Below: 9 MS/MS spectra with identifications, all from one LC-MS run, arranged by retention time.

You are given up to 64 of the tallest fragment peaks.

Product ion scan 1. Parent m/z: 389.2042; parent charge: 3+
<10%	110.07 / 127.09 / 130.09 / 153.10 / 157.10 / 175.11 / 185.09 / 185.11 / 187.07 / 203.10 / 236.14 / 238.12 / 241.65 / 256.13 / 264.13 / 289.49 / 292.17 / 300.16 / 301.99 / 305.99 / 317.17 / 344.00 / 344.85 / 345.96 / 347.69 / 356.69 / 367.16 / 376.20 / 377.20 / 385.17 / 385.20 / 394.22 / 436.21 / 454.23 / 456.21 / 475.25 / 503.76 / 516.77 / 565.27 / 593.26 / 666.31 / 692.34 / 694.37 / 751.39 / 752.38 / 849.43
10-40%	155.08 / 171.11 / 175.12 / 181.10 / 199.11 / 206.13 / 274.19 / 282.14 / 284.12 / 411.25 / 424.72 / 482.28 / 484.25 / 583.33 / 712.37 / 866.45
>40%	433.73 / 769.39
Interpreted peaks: 175.12 y1, 274.19 y2, 411.25 y3, 206.13 y3^2, 482.28 y4, 241.65 y4^2, 583.33 y5, 292.17 y5^2, 712.37 y6, 356.69 y6^2, 769.39 y7, 385.20 y7^2, 866.45 y8, 433.73 y8^2, 289.49 y8^3, 484.25 y9^2, 199.11 b2, 300.16 b3, 454.23 b5, 394.22 y3-17, 694.37 y6-18, 347.69 y6-18^2, 751.39 y7-18, 376.20 y7-18^2, 849.43 y8-17, 424.72 y8-18^2, 475.25 y9-18^2, 181.10 b2-18, 282.14 b3-18, 565.27 b6-18, 666.31 b7-18, 171.11 a2, 127.09 int. PG-28, 155.08 int. PG, 175.11 int. TT-28, 185.09 int. TT-18, 187.07 int. GE, 203.10 int. TT, 238.12 int. TPG-18, 256.13 int. TPG, 284.12 int. PGE, 456.21 int. PGETA, 110.07 immonium H
Ranked matches:
  PTTPGETAHVR [confident]

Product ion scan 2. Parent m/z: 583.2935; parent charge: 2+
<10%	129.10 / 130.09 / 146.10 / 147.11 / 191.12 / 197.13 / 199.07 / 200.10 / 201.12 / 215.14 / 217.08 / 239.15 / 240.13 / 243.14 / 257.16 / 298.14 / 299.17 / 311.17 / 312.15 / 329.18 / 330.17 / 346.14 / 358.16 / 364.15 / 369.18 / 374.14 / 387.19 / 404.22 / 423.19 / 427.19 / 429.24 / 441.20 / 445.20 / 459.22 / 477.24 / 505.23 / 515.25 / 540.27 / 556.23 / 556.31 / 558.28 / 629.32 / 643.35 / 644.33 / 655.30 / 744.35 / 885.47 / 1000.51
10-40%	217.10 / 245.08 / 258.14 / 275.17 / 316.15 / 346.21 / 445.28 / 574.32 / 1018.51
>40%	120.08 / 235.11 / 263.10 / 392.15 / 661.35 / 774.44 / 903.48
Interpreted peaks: 147.11 y1, 275.17 y2, 346.21 y3, 445.28 y4, 574.32 y5, 661.35 y6, 774.44 y7, 903.48 y8, 1018.51 y9, 263.10 b2, 392.15 b3, 505.23 b4, 129.10 y1-18, 130.09 y1-17, 257.16 y2-18, 258.14 y2-17, 329.18 y3-17, 556.31 y5-18, 644.33 y6-17, 885.47 y8-18, 374.14 b3-18, 235.11 a2, 364.15 a3, 199.07 int. SE-18, 200.10 int. AQ, 201.12 int. LS, 215.14 int. EL-28, 217.08 int. SE, 243.14 int. EL, 245.08 int. DE, 298.14 int. SEV-18, 299.17 int. VAQ, 312.15 int. ELS-18, 316.15 int. SEV, 330.17 int. ELS, 358.16 int. DEL, 387.19 int. SEVA, 445.20 int. DELS, 120.08 immonium F
Ranked matches:
  FDELSEVAQK [confident]

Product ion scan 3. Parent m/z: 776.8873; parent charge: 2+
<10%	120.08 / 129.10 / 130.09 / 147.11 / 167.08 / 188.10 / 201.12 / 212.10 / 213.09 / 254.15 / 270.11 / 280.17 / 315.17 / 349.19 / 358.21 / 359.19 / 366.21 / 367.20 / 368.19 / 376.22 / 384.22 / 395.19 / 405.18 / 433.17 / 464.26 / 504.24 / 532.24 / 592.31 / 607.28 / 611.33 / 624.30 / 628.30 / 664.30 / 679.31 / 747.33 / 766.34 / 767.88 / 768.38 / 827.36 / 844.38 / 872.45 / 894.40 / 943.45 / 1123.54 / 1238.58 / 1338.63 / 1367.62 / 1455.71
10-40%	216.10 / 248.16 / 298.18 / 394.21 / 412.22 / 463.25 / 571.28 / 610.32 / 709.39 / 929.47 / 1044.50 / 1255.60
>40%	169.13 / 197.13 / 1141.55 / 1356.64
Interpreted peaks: 147.11 y1, 248.16 y2, 376.22 y3, 463.25 y4, 610.32 y5, 709.39 y6, 872.45 y7, 929.47 y8, 1044.50 y9, 1141.55 y10, 571.28 y10^2, 1255.60 y11, 628.30 y11^2, 1356.64 y12, 1455.71 y13, 197.13 b2, 298.18 b3, 412.22 b4, 624.30 b6, 844.38 b8, 943.45 b9, 129.10 y1-18, 130.09 y1-17, 358.21 y3-18, 359.19 y3-17, 592.31 y5-18, 1123.54 y10-18, 1238.58 y11-17, 1338.63 y12-18, 280.17 b3-18, 394.21 b4-18, 395.19 b4-17, 607.28 b6-17, 664.30 b7-17, 827.36 b8-17, 169.13 a2, 384.22 a4, 767.88 parent-18^2, 768.38 parent-17^2, 188.10 int. TN-28, 201.12 int. VT, 212.10 int. NP, 213.09 int. PD, 216.10 int. TN, 270.11 int. PDG, 315.17 int. VTN, 433.17 int. PDGY, 532.24 int. PDGYV, 679.31 int. PDGYVF, 120.08 immonium F
Ranked matches:
  PVTNPDGYVFSQTK [confident]

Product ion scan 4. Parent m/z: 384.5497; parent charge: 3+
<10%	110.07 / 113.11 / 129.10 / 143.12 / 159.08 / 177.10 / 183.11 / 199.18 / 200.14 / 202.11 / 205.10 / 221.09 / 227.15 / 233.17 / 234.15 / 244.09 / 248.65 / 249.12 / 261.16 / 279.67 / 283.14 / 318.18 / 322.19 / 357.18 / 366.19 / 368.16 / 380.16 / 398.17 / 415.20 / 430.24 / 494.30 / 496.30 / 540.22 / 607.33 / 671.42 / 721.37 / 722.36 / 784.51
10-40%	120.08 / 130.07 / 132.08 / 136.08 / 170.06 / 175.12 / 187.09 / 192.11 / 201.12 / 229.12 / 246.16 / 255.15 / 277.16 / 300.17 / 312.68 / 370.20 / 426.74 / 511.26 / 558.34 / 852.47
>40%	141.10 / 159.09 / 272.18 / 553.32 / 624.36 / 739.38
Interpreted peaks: 175.12 y1, 246.16 y2, 192.11 y3^2, 496.30 y4, 248.65 y4^2, 553.32 y5, 277.16 y5^2, 624.36 y6, 312.68 y6^2, 739.38 y7, 370.20 y7^2, 852.47 y8, 426.74 y8^2, 300.17 b2, 366.19 y3-17, 607.33 y6-17, 721.37 y7-18, 722.36 y7-17, 511.26 y9-17^2, 272.18 a2, 201.12 int. LD-28, 229.12 int. LD, 244.09 int. DAG, 322.19 int. IHA, 357.18 int. LDAG, 415.20 int. WLD, 110.07 immonium H, 159.09 immonium W
Ranked matches:
  IWLDAGIHAR [confident]

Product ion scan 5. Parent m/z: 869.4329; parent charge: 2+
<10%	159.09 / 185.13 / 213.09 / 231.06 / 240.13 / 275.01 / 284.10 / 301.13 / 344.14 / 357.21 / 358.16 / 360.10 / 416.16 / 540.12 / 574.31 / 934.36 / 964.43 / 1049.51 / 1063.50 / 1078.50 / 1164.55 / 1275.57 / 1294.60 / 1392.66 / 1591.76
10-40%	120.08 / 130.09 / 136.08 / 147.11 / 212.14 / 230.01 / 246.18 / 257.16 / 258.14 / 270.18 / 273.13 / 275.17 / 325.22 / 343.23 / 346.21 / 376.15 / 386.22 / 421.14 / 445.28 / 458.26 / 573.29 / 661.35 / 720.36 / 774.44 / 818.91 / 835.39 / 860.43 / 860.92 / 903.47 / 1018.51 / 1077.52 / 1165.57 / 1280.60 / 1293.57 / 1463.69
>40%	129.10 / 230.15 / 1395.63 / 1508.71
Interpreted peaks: 147.11 y1, 275.17 y2, 346.21 y3, 445.28 y4, 574.31 y5, 661.35 y6, 774.44 y7, 903.47 y8, 1018.51 y9, 1165.57 y10, 1280.60 y11, 1395.63 y12, 1508.71 y13, 818.91 y14^2, 230.15 b2, 343.23 b3, 458.26 b4, 573.29 b5, 720.36 b6, 835.39 b7, 964.43 b8, 1077.52 b9, 1164.55 b10, 1392.66 b12, 1463.69 b13, 1591.76 b14, 129.10 y1-18, 130.09 y1-17, 257.16 y2-18, 258.14 y2-17, 212.14 b2-18, 325.22 b3-18, 1275.57 b11-18, 1049.51 a9, 860.43 parent-18^2, 860.92 parent-17^2, 231.06 int. DD, 344.14 int. LDD, 357.21 int. KLD, 358.16 int. DEL, 120.08 immonium F
Ranked matches:
  TKLDDFDELSEVAQK [confident]

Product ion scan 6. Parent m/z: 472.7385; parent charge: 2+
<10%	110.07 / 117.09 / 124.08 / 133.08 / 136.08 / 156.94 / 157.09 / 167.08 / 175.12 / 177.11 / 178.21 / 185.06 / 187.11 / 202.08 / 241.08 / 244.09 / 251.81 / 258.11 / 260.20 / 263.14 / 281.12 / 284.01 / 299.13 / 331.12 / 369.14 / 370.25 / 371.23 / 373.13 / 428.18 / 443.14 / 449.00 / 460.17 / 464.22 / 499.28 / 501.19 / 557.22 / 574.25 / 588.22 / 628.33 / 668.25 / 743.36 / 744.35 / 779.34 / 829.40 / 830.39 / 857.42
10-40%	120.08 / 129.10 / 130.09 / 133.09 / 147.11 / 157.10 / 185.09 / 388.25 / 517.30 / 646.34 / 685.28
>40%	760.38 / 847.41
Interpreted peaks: 147.11 y1, 260.20 y2, 388.25 y3, 517.30 y4, 646.34 y5, 760.38 y6, 847.41 y7, 185.09 b2, 299.13 b3, 428.18 b4, 557.22 b5, 685.28 b6, 129.10 y1-18, 130.09 y1-17, 370.25 y3-18, 371.23 y3-17, 499.28 y4-18, 628.33 y5-18, 743.36 y6-17, 829.40 y7-18, 830.39 y7-17, 167.08 b2-18, 281.12 b3-18, 668.25 b6-17, 157.10 a2, 464.22 parent-17^2, 202.08 int. SN, 244.09 int. NE, 258.11 int. EQ, 331.12 int. SNE, 373.13 int. NEE, 460.17 int. SNEE, 501.19 int. NEEQ
Ranked matches:
  PSNEEQIK [confident]

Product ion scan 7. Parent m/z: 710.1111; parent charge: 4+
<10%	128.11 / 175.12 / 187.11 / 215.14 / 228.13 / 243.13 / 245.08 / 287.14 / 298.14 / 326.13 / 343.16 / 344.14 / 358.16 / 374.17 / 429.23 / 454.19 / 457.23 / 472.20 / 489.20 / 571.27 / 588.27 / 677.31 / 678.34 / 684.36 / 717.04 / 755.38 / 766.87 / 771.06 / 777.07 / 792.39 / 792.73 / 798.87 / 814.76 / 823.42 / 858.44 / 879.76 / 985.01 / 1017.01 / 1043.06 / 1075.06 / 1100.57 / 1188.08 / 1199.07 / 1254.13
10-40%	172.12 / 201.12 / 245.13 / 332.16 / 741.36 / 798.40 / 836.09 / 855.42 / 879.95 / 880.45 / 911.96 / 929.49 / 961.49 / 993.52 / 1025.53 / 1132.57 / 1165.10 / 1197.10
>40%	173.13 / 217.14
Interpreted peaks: 175.12 y1, 677.31 y10^2, 741.36 y11^2, 798.87 y12^2, 855.42 y13^2, 911.96 y14^2, 961.49 y15^2, 1025.53 y16^2, 1075.06 y17^2, 717.04 y17^3, 1132.57 y18^2, 755.38 y18^3, 798.40 y19^3, 836.09 y20^3, 879.76 y21^3, 201.12 b2, 332.16 b3, 766.87 y12-64^2, 823.42 y13-64^2, 929.49 y15-64^2, 993.52 y16-64^2, 1017.01 y16-17^2, 1043.06 y17-64^2, 1100.57 y18-64^2, 1188.08 b20-18^2, 173.13 a2, 215.14 int. IE-28, 217.14 int. IM-28, 228.13 int. VQ, 243.13 int. IE, 245.08 int. ED, 245.13 int. IM, 326.13 int. EDV-18, 343.16 int. DVQ, 344.14 int. EDV, 358.16 int. IED, 374.17 int. MIE, 457.23 int. IEDV, 472.20 int. EDVQ, 489.20 int. MIED
Ranked matches:
  SIMIEDVQVLLDKENEEM(+15.99)LFNRR [confident]

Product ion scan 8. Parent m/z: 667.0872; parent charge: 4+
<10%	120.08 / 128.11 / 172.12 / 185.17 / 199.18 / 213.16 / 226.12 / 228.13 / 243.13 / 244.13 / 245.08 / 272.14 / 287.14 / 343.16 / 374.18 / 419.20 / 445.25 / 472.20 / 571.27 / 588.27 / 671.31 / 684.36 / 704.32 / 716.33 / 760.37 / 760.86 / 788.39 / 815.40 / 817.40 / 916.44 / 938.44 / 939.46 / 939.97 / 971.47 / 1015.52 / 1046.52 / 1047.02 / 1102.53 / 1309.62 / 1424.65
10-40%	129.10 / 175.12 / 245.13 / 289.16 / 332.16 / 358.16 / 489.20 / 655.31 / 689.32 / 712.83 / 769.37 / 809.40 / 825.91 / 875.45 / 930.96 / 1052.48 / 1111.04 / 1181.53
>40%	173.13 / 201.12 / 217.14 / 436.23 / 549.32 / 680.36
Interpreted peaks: 175.12 y1, 289.16 y2, 436.23 y3, 549.32 y4, 680.36 y5, 809.40 y6, 938.44 y7, 1052.48 y8, 1181.53 y9, 1309.62 y10, 655.31 y10^2, 1424.65 y11, 712.83 y11^2, 769.37 y12^2, 825.91 y13^2, 875.45 y14^2, 1046.52 y17^2, 1111.04 y18^2, 201.12 b2, 332.16 b3, 445.25 b4, 689.32 b6, 788.39 b7, 916.44 b8, 1015.52 b9, 272.14 y2-17, 419.20 y3-17, 704.32 y11-17^2, 760.37 y12-18^2, 760.86 y12-17^2, 817.40 y13-17^2, 930.96 y15-17^2, 1102.53 y18-17^2, 671.31 b6-18, 173.13 a2, 185.17 int. VL-28, 213.16 int. VL, 217.14 int. IM-28, 228.13 int. VQ, 243.13 int. IE, 244.13 int. DK, 245.08 int. ED, 245.13 int. IM, 343.16 int. DVQ, 358.16 int. IED, 374.18 int. MIE, 472.20 int. EDVQ, 489.20 int. MIED, 120.08 immonium F, 1047.02 y17^2 13C
Ranked matches:
  SIMIEDVQVLLDKENEEMLFNR [confident]

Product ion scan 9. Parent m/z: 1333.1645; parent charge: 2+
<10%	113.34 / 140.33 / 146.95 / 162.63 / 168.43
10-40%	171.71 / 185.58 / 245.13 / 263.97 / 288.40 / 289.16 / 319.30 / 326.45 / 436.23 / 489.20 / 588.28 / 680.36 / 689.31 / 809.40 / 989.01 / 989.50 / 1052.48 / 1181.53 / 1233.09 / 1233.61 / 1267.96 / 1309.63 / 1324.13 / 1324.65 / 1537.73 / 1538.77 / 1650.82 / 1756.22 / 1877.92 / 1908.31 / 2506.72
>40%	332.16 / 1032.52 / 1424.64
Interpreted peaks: 289.16 y2, 436.23 y3, 680.36 y5, 809.40 y6, 1052.48 y8, 1181.53 y9, 1309.63 y10, 1424.64 y11, 1537.73 y12, 1650.82 y13, 1877.92 y15, 989.01 y16^2, 1233.09 y20^2, 332.16 b3, 689.31 b6, 1324.65 parent-17^2, 245.13 int. IM, 489.20 int. MIED
Ranked matches:
  SIMIEDVQVLLDKENEEMLFNR [confident]

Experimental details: Source organism: Homo sapiens. Precursors were fragmented using HCD.